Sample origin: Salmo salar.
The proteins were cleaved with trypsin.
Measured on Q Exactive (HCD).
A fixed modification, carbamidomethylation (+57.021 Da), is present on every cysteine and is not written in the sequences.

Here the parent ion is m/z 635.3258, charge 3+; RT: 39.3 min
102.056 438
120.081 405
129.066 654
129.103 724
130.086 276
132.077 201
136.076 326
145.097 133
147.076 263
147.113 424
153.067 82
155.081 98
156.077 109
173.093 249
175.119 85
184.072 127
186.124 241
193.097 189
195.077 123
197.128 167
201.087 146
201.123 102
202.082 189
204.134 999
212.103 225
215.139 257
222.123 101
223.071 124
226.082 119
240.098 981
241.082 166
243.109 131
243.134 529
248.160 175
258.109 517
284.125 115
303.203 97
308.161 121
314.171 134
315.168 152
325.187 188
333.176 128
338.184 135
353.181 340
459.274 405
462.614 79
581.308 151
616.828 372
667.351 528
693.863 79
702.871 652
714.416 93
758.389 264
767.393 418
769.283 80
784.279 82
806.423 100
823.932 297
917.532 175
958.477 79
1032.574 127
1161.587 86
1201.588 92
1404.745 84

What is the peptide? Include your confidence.
EQLEATAEDLRTTLEGK (0.99)

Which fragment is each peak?
204.13 y2, 240.10 b2-H2O, 129.10 y1-H2O, 702.87 y13++, 243.13 internal LE, 667.35 y12++, 258.11 b2, 102.06 a1, 147.11 y1, 767.39 y14++, 459.27 y8++, 616.83 y11++, 353.18 b3-H2O, 823.93 y15++, 130.09 y1-NH3, 758.39 y14-H2O++, 215.14 internal TL, 173.09 internal AT, 186.12 y2-H2O, 917.53 y8, 197.13 internal TL-H2O, 241.08 b2-NH3, 315.17 y3-H2O, 581.31 y10++, 201.09 internal EA, 314.17 internal LEA, 145.10 internal AT-CO, 333.18 y3, 1032.57 y9, 155.08 internal AT-H2O, 1404.75 y13, 693.86 y13-H2O++

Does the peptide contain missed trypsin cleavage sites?
It contains 1, located after R11.

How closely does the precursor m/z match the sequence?
Calculation gives m/z 635.3251, hence an error of +1.1 ppm.

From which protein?
Apolipoprotein Eb (LOC106605689, A0A1S3RXT3), residues 269 to 285; number of other genes with the same peptide: 1.